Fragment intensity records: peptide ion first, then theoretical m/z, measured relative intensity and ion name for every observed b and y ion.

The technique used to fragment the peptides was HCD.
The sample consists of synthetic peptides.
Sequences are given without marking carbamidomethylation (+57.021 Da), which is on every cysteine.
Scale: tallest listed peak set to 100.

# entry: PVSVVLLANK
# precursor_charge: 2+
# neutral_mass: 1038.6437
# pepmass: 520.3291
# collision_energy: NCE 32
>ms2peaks
147.113 : 9% (y1) / 197.128 : 61% (b2) / 261.156 : 19% (y2) / 284.160 : 24% (b3) / 332.193 : 25% (y3) / 383.229 : 11% (b4) / 445.277 : 21% (y4) / 482.297 : 8% (b5) / 558.361 : 22% (y5) / 595.381 : 8% (b6)
657.429 : 27% (y6) / 708.465 : 2% (b7) / 756.498 : 12% (y7) / 843.530 : 100% (y8) / 942.598 : 19% (y9)
//

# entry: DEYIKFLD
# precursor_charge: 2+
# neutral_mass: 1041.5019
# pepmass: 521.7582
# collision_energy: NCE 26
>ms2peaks
134.045 : 28% (y1) / 245.077 : 100% (b2) / 247.129 : 7% (y2) / 394.197 : 6% (y3) / 398.697 : 1% (b6++) / 399.723 : 16% (y6++) / 408.140 : 32% (b3) / 521.224 : 6% (b4) / 522.292 : 83% (y4) / 635.376 : 60% (y5)
649.319 : 6% (b5) / 796.388 : 35% (b6) / 798.440 : 98% (y6) / 909.472 : 17% (b7)
//

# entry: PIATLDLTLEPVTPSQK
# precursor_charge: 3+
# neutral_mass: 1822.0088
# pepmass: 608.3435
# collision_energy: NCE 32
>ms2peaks
147.113 : 15% (y1) / 211.144 : 14% (b2) / 275.171 : 3% (y2) / 282.181 : 8% (b3) / 362.203 : 2% (y3) / 378.716 : 41% (y7++) / 383.229 : 3% (b4) / 459.256 : 50% (y4) / 496.313 : 2% (b5) / 560.304 : 31% (y5)
611.340 : 33% (b6) / 659.372 : 12% (y6) / 724.424 : 11% (b7) / 756.425 : 100% (y7) / 825.472 : 16% (b8) / 885.468 : 13% (y8) / 998.552 : 3% (y9)
//

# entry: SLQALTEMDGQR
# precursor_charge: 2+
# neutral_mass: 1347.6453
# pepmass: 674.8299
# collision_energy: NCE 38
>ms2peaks
175.119 : 28% (y1) / 201.123 : 36% (b2) / 303.178 : 2% (y2) / 329.182 : 31% (b3) / 360.199 : 100% (y3) / 400.219 : 17% (b4) / 475.226 : 12% (y4) / 606.266 : 33% (y5) / 735.309 : 27% (y6) / 836.357 : 73% (y7)
949.441 : 44% (y8) / 1020.478 : 50% (y9) / 1148.536 : 11% (y10)
//

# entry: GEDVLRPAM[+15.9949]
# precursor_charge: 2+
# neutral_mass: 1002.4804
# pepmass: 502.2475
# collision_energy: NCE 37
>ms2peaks
166.053 : 26% (y1) / 187.071 : 93% (b2) / 237.090 : 15% (y2) / 302.098 : 93% (b3) / 334.143 : 43% (y3) / 401.167 : 7% (b4) / 409.215 : 7% (y7++) / 490.244 : 48% (y4) / 514.251 : 2% (b5) / 603.328 : 100% (y5)
670.352 : 13% (b6) / 702.397 : 24% (y6) / 817.424 : 38% (y7) / 838.442 : 2% (b8)
//

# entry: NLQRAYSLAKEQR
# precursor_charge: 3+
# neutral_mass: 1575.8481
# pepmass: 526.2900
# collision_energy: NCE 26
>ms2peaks
175.119 : 15% (y1) / 228.134 : 20% (b2) / 256.651 : 4% (b4++) / 280.661 : 36% (y4++) / 292.169 : 9% (b5++) / 303.178 : 91% (y2) / 316.180 : 59% (y5++) / 356.193 : 3% (b3) / 372.722 : 29% (y6++) / 373.701 : 8% (b6++)
416.238 : 30% (y7++) / 417.217 : 31% (b7++) / 432.220 : 70% (y3) / 473.759 : 11% (b8++) / 497.769 : 7% (y8++) / 509.277 : 11% (b9++) / 512.294 : 10% (b4) / 533.288 : 4% (y9++) / 560.315 : 100% (y4) / 573.325 : 5% (b10++)
583.331 : 18% (b5) / 611.339 : 13% (y10++) / 631.352 : 88% (y5) / 637.846 : 61% (b11++) / 675.368 : 86% (y11++) / 701.875 : 5% (b12++) / 731.910 : 13% (y12++) / 744.436 : 12% (y6) / 746.394 : 15% (b6) / 831.468 : 20% (y7)
833.426 : 39% (b7) / 946.510 : 24% (b8) / 994.532 : 2% (y8) / 1017.548 : 27% (b9)
//

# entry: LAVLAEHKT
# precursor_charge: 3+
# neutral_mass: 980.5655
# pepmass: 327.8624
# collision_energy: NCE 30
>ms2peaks
120.066 : 11% (y1) / 185.128 : 49% (b2) / 193.113 : 2% (y3++) / 248.160 : 42% (y2) / 284.197 : 17% (b3) / 293.153 : 9% (y5++) / 349.695 : 36% (y6++) / 385.219 : 84% (y3) / 399.229 : 7% (y7++) / 434.748 : 3% (y8++)
514.262 : 25% (y4) / 585.299 : 100% (y5) / 698.383 : 96% (y6) / 797.452 : 6% (y7)
//

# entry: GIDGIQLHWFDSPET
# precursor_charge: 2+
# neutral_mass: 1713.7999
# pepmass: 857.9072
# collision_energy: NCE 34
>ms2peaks
120.066 : 12% (y1) / 171.113 : 33% (b2) / 249.108 : 11% (y2) / 286.140 : 27% (b3) / 343.161 : 31% (b4) / 346.161 : 100% (y3) / 433.193 : 12% (y4) / 456.245 : 10% (b5) / 584.304 : 11% (b6) / 697.388 : 7% (b7)
834.447 : 29% (b8) / 881.368 : 3% (y7) / 1018.427 : 5% (y8) / 1020.526 : 18% (b9) / 1131.510 : 3% (y9) / 1167.595 : 10% (b10) / 1259.569 : 3% (y10) / 1282.621 : 13% (b11) / 1369.654 : 17% (b12) / 1429.675 : 2% (y12)
//

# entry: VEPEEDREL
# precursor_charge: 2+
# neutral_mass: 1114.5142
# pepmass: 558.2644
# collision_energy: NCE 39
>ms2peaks
132.102 : 6% (y1) / 229.118 : 20% (b2) / 417.246 : 29% (y3) / 444.209 : 35% (y7++) / 532.273 : 28% (y4) / 661.315 : 66% (y5) / 790.358 : 100% (y6) / 887.411 : 95% (y7) / 1016.453 : 3% (y8)
//

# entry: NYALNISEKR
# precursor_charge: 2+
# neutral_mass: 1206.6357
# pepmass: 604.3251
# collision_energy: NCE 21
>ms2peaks
175.119 : 13% (y1) / 278.114 : 94% (b2) / 303.214 : 42% (y2) / 349.151 : 81% (b3) / 430.253 : 8% (y7++) / 432.257 : 6% (y3) / 462.235 : 24% (b4) / 465.772 : 68% (y8++) / 519.289 : 47% (y4) / 547.304 : 33% (y9++)
576.278 : 16% (b5) / 632.373 : 26% (y5) / 689.362 : 18% (b6) / 746.416 : 82% (y6) / 859.500 : 83% (y7) / 905.436 : 12% (b8) / 930.537 : 100% (y8) / 1033.531 : 3% (b9)
//

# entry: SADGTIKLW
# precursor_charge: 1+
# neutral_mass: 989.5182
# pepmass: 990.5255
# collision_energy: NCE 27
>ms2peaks
274.103 : 2% (b3) / 318.181 : 4% (y2) / 331.125 : 2% (b4) / 432.173 : 15% (b5) / 446.276 : 35% (y3) / 545.257 : 19% (b6) / 559.360 : 6% (y4) / 660.408 : 2% (y5) / 673.352 : 16% (b7) / 717.429 : 10% (y6)
786.436 : 100% (b8) / 832.456 : 4% (y7)
//

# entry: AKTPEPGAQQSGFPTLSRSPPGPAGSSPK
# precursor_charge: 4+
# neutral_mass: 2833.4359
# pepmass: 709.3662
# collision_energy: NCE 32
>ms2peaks
147.113 : 2% (y1) / 200.139 : 11% (b2) / 244.166 : 15% (y2) / 301.187 : 6% (b3) / 322.174 : 2% (y7++) / 331.198 : 4% (y3) / 376.701 : 2% (b8++) / 418.230 : 1% (y4) / 440.730 : 2% (b9++) / 447.738 : 3% (y10++)
475.251 : 3% (y5) / 504.759 : 2% (b10++) / 512.611 : 17% (y16+++) / 527.282 : 7% (b5) / 546.288 : 1% (y6) / 548.275 : 1% (b11++) / 561.634 : 1% (y17+++) / 576.786 : 2% (b12++) / 612.820 : 6% (y13++) / 624.335 : 2% (b6)
643.341 : 5% (y7) / 650.320 : 3% (b13++) / 669.362 : 10% (y14++) / 681.357 : 3% (b7) / 700.362 : 3% (y8) / 719.886 : 14% (y15++) / 752.394 : 6% (b8) / 768.412 : 100% (y16++) / 770.061 : 15% (y24+++) / 797.415 : 5% (y9)
841.947 : 6% (y17++) / 870.457 : 22% (y18++) / 880.452 : 5% (b9) / 894.468 : 7% (y10) / 913.973 : 27% (y19++) / 970.995 : 1% (b19++) / 978.003 : 10% (y20++) / 981.500 : 3% (y11) / 1152.564 : 3% (b12) / 1154.588 : 1% (y24++)
1299.633 : 3% (b13)
//

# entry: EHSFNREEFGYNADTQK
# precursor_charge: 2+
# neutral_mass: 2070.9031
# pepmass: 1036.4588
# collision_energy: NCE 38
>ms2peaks
147.113 : 25% (y1) / 267.109 : 100% (b2) / 275.171 : 20% (y2) / 354.141 : 23% (b3) / 376.219 : 53% (y3) / 491.246 : 20% (y4) / 501.209 : 3% (b4) / 562.283 : 14% (y5) / 617.268 : 20% (b10++) / 676.326 : 21% (y6)
698.799 : 10% (b11++) / 755.821 : 5% (b12++) / 771.353 : 10% (b6) / 896.411 : 10% (y8) / 900.396 : 13% (b7) / 1029.438 : 24% (b8) / 1176.507 : 4% (b9) / 1233.528 : 20% (b10) / 1396.592 : 5% (b11) / 1510.635 : 13% (b12)
1696.699 : 5% (b14)
//